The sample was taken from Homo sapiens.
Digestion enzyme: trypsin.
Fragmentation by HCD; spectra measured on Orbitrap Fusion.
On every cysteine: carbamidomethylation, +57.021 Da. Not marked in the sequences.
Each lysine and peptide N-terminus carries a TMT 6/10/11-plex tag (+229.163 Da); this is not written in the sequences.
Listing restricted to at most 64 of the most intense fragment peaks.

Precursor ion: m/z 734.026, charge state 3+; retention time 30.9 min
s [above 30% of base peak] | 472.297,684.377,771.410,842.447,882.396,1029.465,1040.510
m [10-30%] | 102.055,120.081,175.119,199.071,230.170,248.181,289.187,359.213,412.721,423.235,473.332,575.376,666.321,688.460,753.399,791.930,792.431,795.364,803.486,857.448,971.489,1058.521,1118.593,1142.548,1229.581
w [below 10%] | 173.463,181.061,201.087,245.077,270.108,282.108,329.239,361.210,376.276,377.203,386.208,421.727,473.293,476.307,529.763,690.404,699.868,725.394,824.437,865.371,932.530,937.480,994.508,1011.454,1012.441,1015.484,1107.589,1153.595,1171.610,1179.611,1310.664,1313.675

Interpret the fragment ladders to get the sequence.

Precursor m/z = 734.026, charge = 3+, neutral mass = 2199.056 Da.

Stepping through the y ions from the C-terminus, beginning from water plus a proton (19.018):
y1 175.119: +156.101 = R
y3 423.235: +248.116 = a gap that could be F + T
y5 666.321: +243.086 = a gap that could be D + Q, or E + N, or G + W
y6 795.364: +129.043 = E
y7 882.396: +87.032 = S
y8 1029.465: +147.069 = F
y9 1142.548: +113.083 = L/I
y10 1229.581: +87.033 = S
Beyond the last y ion, up to the whole peptide (MH+): 970.48 = unidentified residues

Reading the b ions from the N-terminus, with a proton (1.007) as the start:
b1 359.213: +358.206 = E with the terminal +229.16
b2 472.297: +113.084 = L/I
b4 684.377: +212.080 = a gap that could be D + P
b5 771.410: +87.033 = S
b6 842.447: +71.037 = A
b7 971.489: +129.042 = E
b8 1058.521: +87.032 = S
b9 1171.610: +113.089 = L/I

What the steps support is EL[gap 212.080]SAESLFSE[gap 243.086][gap 248.116]R; they leave the rest open. Any L could be I.

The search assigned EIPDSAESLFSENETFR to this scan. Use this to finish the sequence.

The gap of 212.080 is PD, calculated 212.080.
The gap of 243.086 is NE, calculated 243.086.
The gap of 248.116 is TF, calculated 248.116.
Total: 2199.053 Da calculated, 2199.056 Da from the precursor.

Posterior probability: 0.99
Annotated peaks: imm(E) (102.055), imm(F) (120.081), y1 (175.119), AE internal (201.087), cleaved tag (230.170), b1 (359.213), y3 (423.235), b2 (472.297), y5 (666.321), b4 (684.377), b5-H2O (753.399), b5 (771.410), y6 (795.364), b6-H2O (824.437), b6 (842.447), y7-NH3 (865.371), y7 (882.396), b7 (971.489), y8-H2O (1011.454), y8-NH3 (1012.441), y8 (1029.465), b8-H2O (1040.510), b8 (1058.521), y9 (1142.548), b9-H2O (1153.595), b9 (1171.610), y10 (1229.581)